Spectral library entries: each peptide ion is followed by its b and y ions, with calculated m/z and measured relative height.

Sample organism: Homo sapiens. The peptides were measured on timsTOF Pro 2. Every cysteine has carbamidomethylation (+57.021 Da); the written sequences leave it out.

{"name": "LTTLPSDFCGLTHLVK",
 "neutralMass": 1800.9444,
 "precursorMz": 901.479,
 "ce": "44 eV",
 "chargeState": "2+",
 "ions": {"246.181": [11, "y2"], "316.187": [83, "b3"], "359.265": [50, "y3"], "429.271": [10, "b4"], "496.324": [10, "y4"], "526.324": [13, "b5"], "597.372": [11, "y5"], "613.356": [16, "b6"], "710.456": [16, "y6"], "728.383": [16, "b7"], "767.477": [9, "y7"], "927.508": [21, "y8"], "1035.482": [10, "b9"], "1074.576": [17, "y9"], "1092.503": [7, "b10"], "1189.603": [15, "y10"], "1205.587": [6, "b11"], "1276.635": [14, "y11"], "1306.635": [5, "b12"], "1373.688": [100, "y12"], "1443.694": [8, "b13"], "1486.772": [1, "y13"], "1556.778": [7, "b14"], "1587.820": [5, "y14"], "1655.846": [1, "b15"]}}

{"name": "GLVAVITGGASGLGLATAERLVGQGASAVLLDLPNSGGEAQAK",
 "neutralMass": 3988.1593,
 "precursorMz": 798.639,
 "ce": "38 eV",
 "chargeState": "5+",
 "ions": {"270.181": [45, "b3"], "341.218": [76, "b4"], "417.246": [26, "y4"], "440.287": [59, "b5"], "479.733": [80, "y10++"], "546.288": [52, "y5"], "553.371": [44, "b6"], "603.310": [33, "y6"], "654.419": [35, "b7"], "660.331": [36, "y7"], "711.440": [13, "b8"], "747.363": [51, "y8"], "768.461": [38, "b9"], "835.441": [26, "y17++"], "839.499": [26, "b10"], "861.406": [56, "y9"], "898.007": [48, "b20++"], "926.531": [38, "b11"], "954.549": [42, "b21++"], "958.459": [100, "y10"], "983.552": [39, "b12"], "992.011": [44, "y21++"], "1004.083": [43, "b22++"], "1071.543": [37, "y11"], "1096.624": [19, "b24++"], "1096.636": [6, "b13"], "1153.658": [43, "b14"], "1186.570": [14, "y12"], "1239.687": [32, "b28++"], "1240.659": [42, "y25++"], "1266.742": [23, "b15"], "1299.654": [48, "y13"], "1412.738": [40, "y14"]}}

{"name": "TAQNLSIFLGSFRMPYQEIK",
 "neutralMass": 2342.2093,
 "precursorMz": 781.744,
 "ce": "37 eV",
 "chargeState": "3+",
 "ions": {"260.197": [30, "y2"], "301.151": [25, "b3"], "389.239": [32, "y3"], "415.194": [65, "b4"], "517.298": [19, "y4"], "528.278": [13, "b5"], "606.316": [47, "y9++"], "615.310": [6, "b6"], "649.832": [29, "y10++"], "678.342": [56, "y11++"], "718.388": [57, "b13++"], "728.394": [22, "b7"], "734.884": [27, "y12++"], "777.414": [18, "y6"], "783.909": [11, "b14++"], "808.419": [24, "y13++"], "864.961": [30, "y14++"], "875.462": [22, "b8"], "908.455": [36, "y7"], "908.477": [100, "y15++"], "913.967": [11, "b16++"], "965.019": [46, "y16++"], "988.546": [16, "b9"], "1022.040": [45, "y17++"], "1045.568": [11, "b10"], "1064.556": [19, "y8"], "1086.070": [27, "y18++"], "1121.588": [26, "y19++"], "1211.624": [12, "y9"], "1298.656": [13, "y10"], "1355.678": [23, "y11"], "1468.762": [8, "y12"]}}